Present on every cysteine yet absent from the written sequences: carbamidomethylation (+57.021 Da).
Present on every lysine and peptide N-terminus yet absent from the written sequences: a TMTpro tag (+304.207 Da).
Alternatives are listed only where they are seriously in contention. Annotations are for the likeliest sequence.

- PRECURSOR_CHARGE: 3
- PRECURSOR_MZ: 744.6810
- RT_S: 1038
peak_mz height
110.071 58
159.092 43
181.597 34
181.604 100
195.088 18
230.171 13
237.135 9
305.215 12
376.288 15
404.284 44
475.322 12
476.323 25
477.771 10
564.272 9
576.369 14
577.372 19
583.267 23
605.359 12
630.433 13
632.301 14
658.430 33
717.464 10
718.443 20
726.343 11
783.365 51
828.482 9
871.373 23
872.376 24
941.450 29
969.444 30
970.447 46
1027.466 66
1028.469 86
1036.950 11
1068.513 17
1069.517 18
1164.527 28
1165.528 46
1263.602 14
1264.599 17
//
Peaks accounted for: y10 (1027.466), immonium H (110.071), b5 (783.365), y9 (970.447), immonium W (159.092), b6 (969.444), a6 (941.450), y11 (1164.527), y8 isotope (872.376), y8 (871.373), b7 isotope (1069.517), y12 isotope (1264.599), b7 (1068.513), y12²⁺ (632.301), y12 (1263.602), intact tag (305.215), b4 (726.343), y6 (564.272)
Peptide: SSSCGWVHGVCFSASGSR (90%)
Formula: C87[13C]7H143N27[15N]2O30S2 | Calculated monoisotopic mass: 2231.0173 Da | Explained intensity: 47% | Observed mass: 2231.021 Da | Specificity: one end was not made by the enzyme | Order not fixed by the main ion series: S1-C4, C11-F12, S13-R18

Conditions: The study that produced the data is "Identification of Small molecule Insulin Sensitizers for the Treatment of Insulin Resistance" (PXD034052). The sample comes from Mus musculus. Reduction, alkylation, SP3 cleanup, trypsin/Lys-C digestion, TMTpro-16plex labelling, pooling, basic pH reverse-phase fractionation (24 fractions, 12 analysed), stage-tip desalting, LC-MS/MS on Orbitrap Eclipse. Sample conditions: multiplex: pooled TMTpro-16plex channels of mixed experimental conditions. Protein cleavage by trypsin. Acquisition: HCD on Orbitrap Eclipse.